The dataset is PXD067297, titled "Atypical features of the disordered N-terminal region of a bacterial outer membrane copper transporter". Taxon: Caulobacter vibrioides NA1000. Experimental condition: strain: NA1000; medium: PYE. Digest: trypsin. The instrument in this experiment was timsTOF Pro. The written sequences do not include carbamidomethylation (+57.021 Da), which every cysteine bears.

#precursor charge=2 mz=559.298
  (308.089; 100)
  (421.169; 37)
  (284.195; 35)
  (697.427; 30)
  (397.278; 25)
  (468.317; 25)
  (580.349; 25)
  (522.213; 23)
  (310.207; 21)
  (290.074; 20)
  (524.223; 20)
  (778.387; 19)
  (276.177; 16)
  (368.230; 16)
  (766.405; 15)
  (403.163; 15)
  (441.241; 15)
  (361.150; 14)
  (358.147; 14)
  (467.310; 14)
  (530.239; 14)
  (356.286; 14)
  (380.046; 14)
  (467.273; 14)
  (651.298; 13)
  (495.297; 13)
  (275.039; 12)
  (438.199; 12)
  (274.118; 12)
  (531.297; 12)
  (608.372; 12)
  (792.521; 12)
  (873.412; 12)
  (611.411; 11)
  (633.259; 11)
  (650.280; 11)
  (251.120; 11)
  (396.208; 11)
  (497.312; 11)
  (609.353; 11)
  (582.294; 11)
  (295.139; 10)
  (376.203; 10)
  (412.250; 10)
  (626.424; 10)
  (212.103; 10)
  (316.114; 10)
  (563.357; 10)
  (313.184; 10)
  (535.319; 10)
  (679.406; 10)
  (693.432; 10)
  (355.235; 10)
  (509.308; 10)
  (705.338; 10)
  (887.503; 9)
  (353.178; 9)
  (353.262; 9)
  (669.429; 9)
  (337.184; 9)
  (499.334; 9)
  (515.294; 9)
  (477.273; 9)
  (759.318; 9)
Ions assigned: 308.089 y2, 421.169 y3, 284.195 b3, 697.427 b7, 397.278 b4, 468.317 b5, 522.213 y4, 290.074 y2-H2O, 403.163 y3-H2O, 633.259 y5-NH3, 650.280 y5, 412.250 VIAQ internal, 313.184 IAQ internal, 679.406 b7-H2O
Possible sequences:
* LAVIAQTLCE | 99%
Modified residues: only the fixed ones
Matched intensity: 37%
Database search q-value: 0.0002
Measured neutral mass: 1116.581 Da
Order not shown by the fragments: L1-V3, C9-E10